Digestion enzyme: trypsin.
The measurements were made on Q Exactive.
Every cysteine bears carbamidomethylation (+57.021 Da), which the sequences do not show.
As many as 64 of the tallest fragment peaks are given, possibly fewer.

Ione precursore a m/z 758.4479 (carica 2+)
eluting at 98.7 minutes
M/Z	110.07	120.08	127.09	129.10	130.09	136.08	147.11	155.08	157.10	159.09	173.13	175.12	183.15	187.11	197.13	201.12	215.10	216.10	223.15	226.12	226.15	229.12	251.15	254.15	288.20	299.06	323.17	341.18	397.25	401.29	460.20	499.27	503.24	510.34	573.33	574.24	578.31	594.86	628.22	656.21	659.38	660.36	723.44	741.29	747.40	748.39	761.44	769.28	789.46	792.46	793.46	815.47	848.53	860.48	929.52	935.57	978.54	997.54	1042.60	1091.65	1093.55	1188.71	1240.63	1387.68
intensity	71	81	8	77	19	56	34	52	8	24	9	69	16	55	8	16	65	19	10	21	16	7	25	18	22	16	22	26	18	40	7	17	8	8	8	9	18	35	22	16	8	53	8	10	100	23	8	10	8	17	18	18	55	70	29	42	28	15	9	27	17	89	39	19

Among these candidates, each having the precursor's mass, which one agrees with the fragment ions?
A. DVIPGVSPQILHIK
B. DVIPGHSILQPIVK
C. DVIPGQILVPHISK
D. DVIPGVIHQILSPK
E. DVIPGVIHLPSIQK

Result: A, DVIPGVSPQILHIK. Matched b and y ions per candidate: 9 for A, 5 for B, 7 for C, 6 for D and 6 for E.

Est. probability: 0.99
Interpreted peaks: 110.07 is immonium H; 129.10 is y1-H2O; 130.09 is y1-NH3; 147.11 is y1; 187.11 is a2; 215.10 is b2; 254.15 is int(PGV); 341.18 is int(PGVS); 397.25 is y3; 510.34 is y4; 594.86 is y11 2+; 747.40 is b8-H2O; 848.53 is y7; 935.57 is y8; 1091.65 is y10; 1188.71 is y11